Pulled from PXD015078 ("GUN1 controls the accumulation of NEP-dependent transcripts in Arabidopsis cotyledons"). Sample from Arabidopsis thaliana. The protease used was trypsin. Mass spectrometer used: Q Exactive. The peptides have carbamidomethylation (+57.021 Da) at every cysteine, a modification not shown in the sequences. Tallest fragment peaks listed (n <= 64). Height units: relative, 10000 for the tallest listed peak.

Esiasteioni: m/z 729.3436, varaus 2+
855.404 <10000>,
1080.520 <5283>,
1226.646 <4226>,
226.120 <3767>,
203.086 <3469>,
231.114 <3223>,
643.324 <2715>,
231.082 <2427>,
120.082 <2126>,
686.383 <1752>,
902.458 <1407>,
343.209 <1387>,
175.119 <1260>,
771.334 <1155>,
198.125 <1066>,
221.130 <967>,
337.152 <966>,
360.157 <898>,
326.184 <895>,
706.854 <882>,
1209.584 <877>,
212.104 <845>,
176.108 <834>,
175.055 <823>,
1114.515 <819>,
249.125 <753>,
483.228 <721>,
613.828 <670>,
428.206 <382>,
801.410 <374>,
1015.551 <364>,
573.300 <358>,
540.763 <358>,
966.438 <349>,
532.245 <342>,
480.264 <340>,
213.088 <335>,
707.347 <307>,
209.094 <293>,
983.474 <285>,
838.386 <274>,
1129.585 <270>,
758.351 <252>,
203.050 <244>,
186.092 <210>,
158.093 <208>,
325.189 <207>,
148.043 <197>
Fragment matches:
  120.082 F immonium
  158.093 y1-NH3+
  175.119 y1+
  198.125 internal PQ-CO
  213.088 internal PD
  221.130 a2+
  226.120 internal PQ
  231.114 b2-H2O+
  249.125 b2+
  360.157 b3-H2O+
  428.206 y7++
  480.264 y4+
  483.228 y8-H2O++
  532.245 y9-NH3++
  540.763 y9++
  643.324 y5+
  758.351 y6+
  838.386 y7-NH3+
  855.404 y7+
  966.438 y8-NH3+
  1080.520 y9+
ID: FTEPQPDYSAFR [near certain, 99%]
Formula: C67H92N16O21; Share of listed intensity explained: 57%; Bonds covered: 7 of 11; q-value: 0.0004; Residues the ladder does not order: F1-T2, P4-Q5, S9-F11